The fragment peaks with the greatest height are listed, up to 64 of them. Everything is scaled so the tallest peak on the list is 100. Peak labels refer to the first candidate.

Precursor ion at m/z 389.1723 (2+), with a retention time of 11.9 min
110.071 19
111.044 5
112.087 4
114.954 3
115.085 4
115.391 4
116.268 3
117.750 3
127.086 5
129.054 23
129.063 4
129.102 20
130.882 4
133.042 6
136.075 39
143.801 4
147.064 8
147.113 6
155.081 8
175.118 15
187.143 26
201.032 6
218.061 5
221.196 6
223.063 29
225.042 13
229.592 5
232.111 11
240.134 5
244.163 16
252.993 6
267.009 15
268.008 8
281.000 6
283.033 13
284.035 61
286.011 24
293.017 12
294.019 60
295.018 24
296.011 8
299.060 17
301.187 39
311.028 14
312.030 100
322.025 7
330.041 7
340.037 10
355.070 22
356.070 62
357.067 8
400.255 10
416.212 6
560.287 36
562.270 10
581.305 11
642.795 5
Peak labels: y3 = 301.187; y5 = 560.287; y1-H2O = 129.102; y2 = 244.163; y4 = 400.255; immonium C(cam) = 133.042; y1 = 147.113; b2 = 218.061
Match: GC[+57.0215]C[+57.0215]VGPK
Conf.: 0.90
Close rivals: none
Modifications: carbamidomethylation on C2 and carbamidomethylation on C3
Molecular formula: C30H52N10O10S2
Monoisotopic mass: 776.3309 Da
Share of listed intensity explained: 15%
Cleavages seen: 5 of 6
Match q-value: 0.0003

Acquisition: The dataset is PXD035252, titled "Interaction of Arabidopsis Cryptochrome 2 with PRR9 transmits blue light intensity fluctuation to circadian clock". Sampled organism(s): Arabidopsis thaliana. The sample: genotype: PRR9:PRR9-GFP transgenic; material: seedlings; treatment: blue light 40 µmol m-2 s-1; time: 5 h blue light from ZT0 (ZT5); medium: MS medium with 3% sucrose; extract: GFP-Trap immunoprecipitation of PRR9-GFP, on-bead trypsin digest. Proteins were subjected to digestion with trypsin. MS/MS on Orbitrap Fusion Lumos, fragmentation by HCD.